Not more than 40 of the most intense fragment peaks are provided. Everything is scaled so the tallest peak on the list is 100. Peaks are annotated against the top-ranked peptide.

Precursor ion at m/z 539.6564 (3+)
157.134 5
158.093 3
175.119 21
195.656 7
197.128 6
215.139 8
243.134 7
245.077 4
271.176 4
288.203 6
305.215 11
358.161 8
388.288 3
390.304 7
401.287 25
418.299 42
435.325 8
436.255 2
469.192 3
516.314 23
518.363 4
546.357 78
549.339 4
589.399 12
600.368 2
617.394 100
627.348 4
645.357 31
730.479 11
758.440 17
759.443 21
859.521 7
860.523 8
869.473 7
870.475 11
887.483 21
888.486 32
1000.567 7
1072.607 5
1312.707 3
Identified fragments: y1-NH3 at 158.093, y1 at 175.119, internal IE-CO at 215.139, internal IE at 243.134, internal ED at 245.077, y2-NH3 at 271.176, y2 at 288.203, cleaved tag at 305.215, internal LED at 358.161, a1 at 390.304, y3 at 401.287, b1 at 418.299, y4 at 516.314, a2 at 518.363, b2 at 546.357, a3 at 589.399, b3-NH3 at 600.368, b3 at 617.394, y5-H2O at 627.348, y5 at 645.357, b4 at 730.479, y6 at 758.440, b5 at 859.521, b5 isotope at 860.523, y7-H2O at 869.473, y7 at 887.483, y8 at 1000.567
Rank 1: [TMTpro]-IQAIELEDLIR - 99%
Precursor error: +0.3 ppm
Bond coverage: 10 of 10
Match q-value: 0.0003
Neutral mass: 1615.947 Da

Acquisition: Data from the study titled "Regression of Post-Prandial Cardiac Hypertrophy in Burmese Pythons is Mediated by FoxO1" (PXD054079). The sample analysed here came from Python bivittatus. Conditions of this sample: material: heart ventricle tissue; mixed: pooled feeding timepoints (TMT multiplex). Enzyme used for proteolysis: trypsin. The spectra were recorded on Q Exactive HF-X. The peak lists were processed by MaxQuant, which moves fragments of known charge to their 1+ m/z.